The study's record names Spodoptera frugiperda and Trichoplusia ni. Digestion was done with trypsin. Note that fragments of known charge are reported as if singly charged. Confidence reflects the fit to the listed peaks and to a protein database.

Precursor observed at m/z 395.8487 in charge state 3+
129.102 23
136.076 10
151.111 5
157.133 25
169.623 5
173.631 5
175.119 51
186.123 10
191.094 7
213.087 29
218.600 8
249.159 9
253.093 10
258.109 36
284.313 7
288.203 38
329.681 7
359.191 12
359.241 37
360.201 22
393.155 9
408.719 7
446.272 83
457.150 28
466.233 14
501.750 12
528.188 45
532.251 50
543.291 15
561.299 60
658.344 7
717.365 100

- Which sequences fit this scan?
  M[Oxidation]DHGAPDSAIR [99%]

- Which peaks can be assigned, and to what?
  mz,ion
175.119,y1
213.087,int. PD
253.093,int. DH
288.203,y2
329.681,y6++
359.241,y3
393.155,b4-CH4SO
446.272,y4
457.150,b4
528.188,b5
543.291,y5-H2O
561.299,y5

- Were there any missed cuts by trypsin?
  It has none.

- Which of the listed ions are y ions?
  y1, y2, y3, y4, y5 and y6.

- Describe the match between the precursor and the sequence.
  The expected m/z is 395.8488, making the error -0.1 ppm.

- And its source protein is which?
  Superoxide dismutase [Cu-Zn] (LOC113505811, A0A7E5WV88, Trichoplusia ni), residues 68 to 78.